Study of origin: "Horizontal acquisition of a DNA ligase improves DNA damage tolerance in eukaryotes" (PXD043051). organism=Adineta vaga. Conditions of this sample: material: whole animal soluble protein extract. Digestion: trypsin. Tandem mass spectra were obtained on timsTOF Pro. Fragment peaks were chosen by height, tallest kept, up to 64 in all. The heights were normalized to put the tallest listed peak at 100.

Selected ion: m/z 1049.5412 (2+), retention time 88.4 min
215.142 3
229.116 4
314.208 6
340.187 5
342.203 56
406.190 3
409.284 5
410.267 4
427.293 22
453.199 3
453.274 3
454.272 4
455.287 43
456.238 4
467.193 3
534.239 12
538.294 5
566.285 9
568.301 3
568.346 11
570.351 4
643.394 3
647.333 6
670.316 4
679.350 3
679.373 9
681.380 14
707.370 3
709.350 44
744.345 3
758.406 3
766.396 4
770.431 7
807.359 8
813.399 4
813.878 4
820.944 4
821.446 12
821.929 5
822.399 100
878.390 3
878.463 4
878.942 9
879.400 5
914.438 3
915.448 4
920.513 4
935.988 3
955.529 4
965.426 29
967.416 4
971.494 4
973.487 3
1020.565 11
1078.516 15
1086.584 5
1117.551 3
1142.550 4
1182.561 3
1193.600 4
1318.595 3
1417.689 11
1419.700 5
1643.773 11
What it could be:
- LDLIPEPEIISAC[+57.0215]LQAC[+57.0215]R (0.99)
Calculated mass: 2097.0598 Da
Precursor error: +3.8 ppm
Bonds covered: 11 of 17
Observed mass: 2097.068 Da
Peaks accounted for:
229.116	b2
314.208	a3
340.187	internal IPE
342.203	b3
406.190	y3
427.293	a4
453.199	internal PEPE
453.274	internal LIPE
455.287	b4
534.239	y4
566.285	internal PEPEI
647.333	y5
681.380	b6
709.350	y12++
807.359	y6
813.399	y14-H2O++
813.878	y14-NH3++
822.399	y14++
878.390	y7
878.942	y15++
965.426	y8
1020.565	b9
1078.516	y9
1417.689	y12
1643.773	y14